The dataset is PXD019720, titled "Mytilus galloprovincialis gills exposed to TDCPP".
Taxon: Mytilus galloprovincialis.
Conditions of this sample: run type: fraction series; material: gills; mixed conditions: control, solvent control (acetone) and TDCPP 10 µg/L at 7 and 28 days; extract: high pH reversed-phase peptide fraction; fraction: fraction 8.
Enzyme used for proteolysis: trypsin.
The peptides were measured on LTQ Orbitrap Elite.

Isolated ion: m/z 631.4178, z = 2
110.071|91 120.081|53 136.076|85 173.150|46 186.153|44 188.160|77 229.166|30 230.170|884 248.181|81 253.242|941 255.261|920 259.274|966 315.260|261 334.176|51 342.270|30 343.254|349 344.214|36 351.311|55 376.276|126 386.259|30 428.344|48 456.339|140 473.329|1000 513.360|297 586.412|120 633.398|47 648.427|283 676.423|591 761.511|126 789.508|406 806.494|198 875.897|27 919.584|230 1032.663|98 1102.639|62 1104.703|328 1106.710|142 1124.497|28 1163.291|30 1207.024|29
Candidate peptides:
1) (+229.16)-LLGYLPK(+229.16): 50%
2) (+229.16)-LLGYIPK(+229.16): 50%
I/L variants: identical fragment masses.
Precursor neutral mass: 1260.821 Da
Ions assigned (top candidate): 376.276 is y1, 473.329 is y2, 586.412 is y3, 806.494 is y5, 919.584 is y6, 343.254 is b1, 456.339 is b2, 513.360 is b3, 676.423 is b4, 789.508 is b5, 315.260 is a1, 428.344 is a2, 648.427 is a4, 761.511 is a5, 334.176 is int. LGY, 136.076 is immonium Y, 230.170 is cleaved tag